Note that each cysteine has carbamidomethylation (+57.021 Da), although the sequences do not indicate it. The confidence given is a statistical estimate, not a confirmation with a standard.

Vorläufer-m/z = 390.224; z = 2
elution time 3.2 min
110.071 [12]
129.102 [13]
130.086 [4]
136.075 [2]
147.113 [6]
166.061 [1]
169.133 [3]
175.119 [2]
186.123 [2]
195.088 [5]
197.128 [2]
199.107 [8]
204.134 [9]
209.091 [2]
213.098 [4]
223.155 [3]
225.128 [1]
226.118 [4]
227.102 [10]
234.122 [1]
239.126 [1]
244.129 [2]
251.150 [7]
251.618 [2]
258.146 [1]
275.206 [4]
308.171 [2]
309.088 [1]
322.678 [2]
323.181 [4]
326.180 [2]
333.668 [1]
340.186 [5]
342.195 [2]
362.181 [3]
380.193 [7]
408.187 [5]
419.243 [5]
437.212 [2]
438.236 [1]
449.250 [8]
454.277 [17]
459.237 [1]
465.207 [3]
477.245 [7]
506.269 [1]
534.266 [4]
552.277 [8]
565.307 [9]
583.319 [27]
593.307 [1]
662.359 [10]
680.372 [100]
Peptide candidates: {"VPELHGK": 0.95}
Explained intensity: 81% | Bond coverage: 5 of 6 | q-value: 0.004 | Order not fixed by the main ion series: L4-H5
Fragment matches: immonium H 110.071 | y(1)-H2O 129.102 | y(1)-NH3 130.086 | y(1) 147.113 | a(2) 169.133 | y(2)-H2O 186.123 | HG internal 195.088 | b(2) 197.128 | PE-CO internal 199.107 | y(2) 204.134 | PE-H2O internal 209.091 | LH-CO internal 223.155 | PE internal 227.102 | LH internal 251.150 | LHG internal 308.171 | y(3)-H2O 323.181 | PEL internal 340.186 | ELH-H2O internal 362.181 | ELH internal 380.193 | ELHG internal 437.212 | y(4) 454.277 | PELH internal 477.245 | PELHG internal 534.266 | y(5)-H2O 565.307 | y(5) 583.319 | y(6)-H2O 662.359 | y(6) 680.372

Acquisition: Digestion: trypsin. Mass spectrometer used: Orbitrap Fusion Lumos.